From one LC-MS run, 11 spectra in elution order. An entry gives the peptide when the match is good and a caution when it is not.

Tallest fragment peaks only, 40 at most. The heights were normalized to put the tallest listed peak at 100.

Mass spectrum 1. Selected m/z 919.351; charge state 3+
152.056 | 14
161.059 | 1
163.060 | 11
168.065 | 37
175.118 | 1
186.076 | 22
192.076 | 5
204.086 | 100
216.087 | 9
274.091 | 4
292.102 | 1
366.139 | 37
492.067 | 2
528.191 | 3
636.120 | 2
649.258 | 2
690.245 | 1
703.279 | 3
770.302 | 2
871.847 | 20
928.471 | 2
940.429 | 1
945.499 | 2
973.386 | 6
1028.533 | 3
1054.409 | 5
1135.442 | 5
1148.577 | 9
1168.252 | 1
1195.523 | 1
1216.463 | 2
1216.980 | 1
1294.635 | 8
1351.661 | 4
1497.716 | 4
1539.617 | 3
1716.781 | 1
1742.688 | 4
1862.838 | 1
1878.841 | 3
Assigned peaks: none
Suggested sequence: no reliable match

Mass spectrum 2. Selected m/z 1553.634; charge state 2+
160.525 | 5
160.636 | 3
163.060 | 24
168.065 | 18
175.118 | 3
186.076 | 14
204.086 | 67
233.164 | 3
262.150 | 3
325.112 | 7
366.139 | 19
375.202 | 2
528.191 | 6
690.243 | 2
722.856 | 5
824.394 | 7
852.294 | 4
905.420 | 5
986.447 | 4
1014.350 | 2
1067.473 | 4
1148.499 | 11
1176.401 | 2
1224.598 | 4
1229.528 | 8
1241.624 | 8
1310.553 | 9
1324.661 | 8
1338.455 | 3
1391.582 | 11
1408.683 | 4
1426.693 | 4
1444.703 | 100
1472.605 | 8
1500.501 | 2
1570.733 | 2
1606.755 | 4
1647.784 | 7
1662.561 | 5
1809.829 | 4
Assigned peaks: 175.118 is y1 +R | 262.150 is y2 +S | 375.202 is b3 +FIN | 233.164 is a2 | 168.065 is oxonium HexNAc-2H2O | 186.076 is oxonium HexNAc-H2O | 204.086 is oxonium HexNAc | 366.139 is oxonium HexHexNAc | 528.191 is oxonium Hex2HexNAc | 722.856 is Y1++ | 824.394 is Y2++ | 905.420 is Y3++ | 986.447 is Y4++ | 1067.473 is Y5++ | 1241.624 is Y0 | 1444.703 is Y1 | 1647.784 is Y2 | 1809.829 is Y3
Suggested sequence: FINYN(+1864.63)QTVSR (probable)

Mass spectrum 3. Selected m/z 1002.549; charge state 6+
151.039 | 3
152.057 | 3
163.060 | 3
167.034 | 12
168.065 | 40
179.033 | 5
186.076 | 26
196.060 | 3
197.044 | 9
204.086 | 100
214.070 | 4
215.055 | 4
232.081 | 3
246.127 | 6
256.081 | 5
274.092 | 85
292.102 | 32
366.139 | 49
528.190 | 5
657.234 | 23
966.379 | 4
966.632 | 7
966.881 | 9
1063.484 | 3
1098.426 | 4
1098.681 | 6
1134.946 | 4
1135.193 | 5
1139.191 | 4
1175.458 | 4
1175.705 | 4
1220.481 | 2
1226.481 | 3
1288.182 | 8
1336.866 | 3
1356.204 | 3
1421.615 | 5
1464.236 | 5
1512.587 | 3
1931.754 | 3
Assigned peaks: none
Suggested sequence: unknown

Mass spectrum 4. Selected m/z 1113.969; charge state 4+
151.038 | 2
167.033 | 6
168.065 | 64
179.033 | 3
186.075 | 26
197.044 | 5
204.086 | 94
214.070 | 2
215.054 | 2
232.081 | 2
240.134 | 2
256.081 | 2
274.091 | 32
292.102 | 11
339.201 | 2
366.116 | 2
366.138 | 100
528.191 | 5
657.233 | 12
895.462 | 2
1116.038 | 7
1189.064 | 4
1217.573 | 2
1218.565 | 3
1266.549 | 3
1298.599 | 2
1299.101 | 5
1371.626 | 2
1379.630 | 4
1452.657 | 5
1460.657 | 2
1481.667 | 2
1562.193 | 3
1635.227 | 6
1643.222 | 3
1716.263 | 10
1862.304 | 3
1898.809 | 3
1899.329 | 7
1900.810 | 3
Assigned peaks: none
Suggested sequence: no reliable match

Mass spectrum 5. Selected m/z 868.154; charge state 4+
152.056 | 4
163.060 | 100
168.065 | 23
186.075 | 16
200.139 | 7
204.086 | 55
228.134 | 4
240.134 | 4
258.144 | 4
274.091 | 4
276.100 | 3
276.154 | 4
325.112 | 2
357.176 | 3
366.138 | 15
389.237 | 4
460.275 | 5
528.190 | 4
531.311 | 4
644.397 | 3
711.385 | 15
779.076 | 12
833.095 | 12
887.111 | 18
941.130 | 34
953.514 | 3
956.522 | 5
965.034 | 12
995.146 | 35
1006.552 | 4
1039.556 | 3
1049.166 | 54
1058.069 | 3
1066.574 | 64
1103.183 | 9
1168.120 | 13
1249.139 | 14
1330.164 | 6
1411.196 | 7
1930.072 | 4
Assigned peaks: 276.154 is y2 +EK | 389.237 is y3 +L | 460.275 is y4 +A | 531.311 is y5 +A | 644.397 is y6 +L | 228.134 is b2 +NL | 357.176 is b3 +E | 258.144 is y2-H2O | 200.139 is a2 | 168.065 is oxonium HexNAc-2H2O | 186.075 is oxonium HexNAc-H2O | 204.086 is oxonium HexNAc | 366.138 is oxonium HexHexNAc | 528.190 is oxonium Hex2HexNAc | 711.385 is Y1+++ | 779.076 is Y2+++ | 833.095 is Y3+++ | 887.111 is Y4+++ | 941.130 is Y5+++ | 965.034 is Y0++ | 1066.574 is Y1++ | 1168.120 is Y2++ | 1249.139 is Y3++ | 1330.164 is Y4++ | 1411.196 is Y5++
Suggested sequence: NLEKNSTKQEILAALEK with an N-glycan of about 1541 Da, composition not settled (probable)

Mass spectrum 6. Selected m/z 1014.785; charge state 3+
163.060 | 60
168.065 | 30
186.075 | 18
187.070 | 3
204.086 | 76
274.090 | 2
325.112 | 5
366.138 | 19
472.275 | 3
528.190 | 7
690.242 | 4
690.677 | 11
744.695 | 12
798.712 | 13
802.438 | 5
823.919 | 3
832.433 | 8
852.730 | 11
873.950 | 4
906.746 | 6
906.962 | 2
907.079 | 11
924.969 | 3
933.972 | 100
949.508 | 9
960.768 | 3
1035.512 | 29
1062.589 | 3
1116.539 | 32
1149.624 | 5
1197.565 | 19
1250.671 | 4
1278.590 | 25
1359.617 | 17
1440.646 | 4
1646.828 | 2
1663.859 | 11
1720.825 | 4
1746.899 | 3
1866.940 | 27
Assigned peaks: 472.275 is y4 | 802.438 is y7 +SSR | 949.508 is y8 +F | 1062.589 is y9 +I | 1149.624 is y10 +S | 1250.671 is y11 +T | 187.070 is b2 +GE | 168.065 is oxonium HexNAc-2H2O | 186.075 is oxonium HexNAc-H2O | 204.086 is oxonium HexNAc | 366.138 is oxonium HexHexNAc | 528.190 is oxonium Hex2HexNAc | 690.677 is Y2+++ | 744.695 is Y3+++ | 798.712 is Y4+++ | 832.433 is Y0++ | 852.730 is Y5+++ | 933.972 is Y1++ | 1035.512 is Y2++ | 1116.539 is Y3++ | 1197.565 is Y4++ | 1278.590 is Y5++ | 1663.859 is Y0 | 1866.940 is Y1
Suggested sequence: GELN(+1378.48)TSIFSSRPIDK (probable)

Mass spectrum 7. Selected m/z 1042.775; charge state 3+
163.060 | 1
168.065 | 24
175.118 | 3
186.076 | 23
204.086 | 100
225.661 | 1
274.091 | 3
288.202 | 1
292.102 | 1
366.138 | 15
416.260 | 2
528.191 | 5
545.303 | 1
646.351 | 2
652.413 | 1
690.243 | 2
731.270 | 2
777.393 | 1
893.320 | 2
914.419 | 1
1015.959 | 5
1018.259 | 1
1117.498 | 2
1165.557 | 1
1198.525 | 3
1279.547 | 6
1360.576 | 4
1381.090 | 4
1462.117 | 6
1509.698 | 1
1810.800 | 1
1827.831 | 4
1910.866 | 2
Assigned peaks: 175.118 is y1 +R | 288.202 is y2 +I | 416.260 is y3 +Q | 545.303 is y4 +E | 646.351 is y5 +T | 777.393 is y6 +M | 168.065 is oxonium HexNAc-2H2O | 186.076 is oxonium HexNAc-H2O | 204.086 is oxonium HexNAc | 366.138 is oxonium HexHexNAc | 528.191 is oxonium Hex2HexNAc | 914.419 is Y0++ | 1015.959 is Y1++ | 1117.498 is Y2++ | 1198.525 is Y3++ | 1279.547 is Y4++ | 1360.576 is Y5++ | 1827.831 is Y0
Suggested sequence: GTFTDC(+57.02)ALANMTEQIR carrying about 1298 Da of N-glycan of unsettled composition (probable)

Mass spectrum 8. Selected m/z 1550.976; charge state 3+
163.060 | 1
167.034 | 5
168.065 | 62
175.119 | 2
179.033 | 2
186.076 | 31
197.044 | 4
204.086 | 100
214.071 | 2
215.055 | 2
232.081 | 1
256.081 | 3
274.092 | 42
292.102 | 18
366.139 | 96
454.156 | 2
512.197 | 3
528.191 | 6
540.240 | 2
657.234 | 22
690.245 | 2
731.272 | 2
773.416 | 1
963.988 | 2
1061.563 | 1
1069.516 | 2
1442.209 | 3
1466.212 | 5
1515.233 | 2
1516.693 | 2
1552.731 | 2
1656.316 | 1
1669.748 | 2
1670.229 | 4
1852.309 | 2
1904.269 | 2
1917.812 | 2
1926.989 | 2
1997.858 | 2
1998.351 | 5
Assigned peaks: none
Suggested sequence: unknown

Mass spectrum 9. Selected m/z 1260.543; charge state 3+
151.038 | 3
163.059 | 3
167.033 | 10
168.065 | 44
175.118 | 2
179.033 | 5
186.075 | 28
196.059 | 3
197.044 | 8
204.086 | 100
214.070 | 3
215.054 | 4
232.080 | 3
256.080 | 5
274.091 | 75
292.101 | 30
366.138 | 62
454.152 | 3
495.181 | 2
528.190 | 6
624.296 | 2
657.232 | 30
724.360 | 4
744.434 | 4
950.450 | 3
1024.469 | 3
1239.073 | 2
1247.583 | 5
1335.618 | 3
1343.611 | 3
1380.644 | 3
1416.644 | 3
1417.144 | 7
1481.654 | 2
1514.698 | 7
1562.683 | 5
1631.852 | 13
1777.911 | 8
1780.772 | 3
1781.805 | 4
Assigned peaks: none
Suggested sequence: no peptide assigned

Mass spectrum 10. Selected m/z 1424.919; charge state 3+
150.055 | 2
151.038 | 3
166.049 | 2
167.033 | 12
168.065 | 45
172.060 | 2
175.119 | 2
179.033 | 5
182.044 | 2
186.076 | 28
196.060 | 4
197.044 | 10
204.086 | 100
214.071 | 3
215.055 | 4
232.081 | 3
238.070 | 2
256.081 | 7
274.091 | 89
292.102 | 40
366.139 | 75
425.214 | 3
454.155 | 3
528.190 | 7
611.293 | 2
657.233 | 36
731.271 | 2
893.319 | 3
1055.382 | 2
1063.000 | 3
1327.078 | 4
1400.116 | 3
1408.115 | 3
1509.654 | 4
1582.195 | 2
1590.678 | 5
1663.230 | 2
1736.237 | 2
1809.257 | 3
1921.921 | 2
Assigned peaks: 175.119 is y1 +R | 425.214 is y3 +SY | 611.293 is y4 +W | 168.065 is oxonium HexNAc-2H2O | 186.076 is oxonium HexNAc-H2O | 204.086 is oxonium HexNAc | 274.091 is oxonium NeuAc-H2O | 292.102 is oxonium NeuAc | 366.139 is oxonium HexHexNAc | 528.190 is oxonium Hex2HexNAc | 657.233 is oxonium HexHexNAcNeuAc | 1063.000 is Y1++ | 1921.921 is Y0
Suggested sequence: DYSLTFGAIN(+2350.83)QTWSYR (probable)

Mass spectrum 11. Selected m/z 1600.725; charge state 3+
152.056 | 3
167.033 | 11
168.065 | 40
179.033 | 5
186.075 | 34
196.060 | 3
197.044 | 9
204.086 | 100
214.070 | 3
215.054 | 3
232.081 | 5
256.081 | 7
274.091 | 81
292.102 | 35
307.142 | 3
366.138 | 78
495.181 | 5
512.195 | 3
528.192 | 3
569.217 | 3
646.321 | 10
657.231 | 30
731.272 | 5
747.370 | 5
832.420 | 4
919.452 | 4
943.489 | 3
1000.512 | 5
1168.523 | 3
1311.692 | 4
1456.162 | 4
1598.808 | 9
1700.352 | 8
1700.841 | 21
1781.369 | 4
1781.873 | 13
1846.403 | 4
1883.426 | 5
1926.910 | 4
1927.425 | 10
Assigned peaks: none
Suggested sequence: no reliable match

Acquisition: The digesting enzyme was trypsin. Fragmentation = HCD.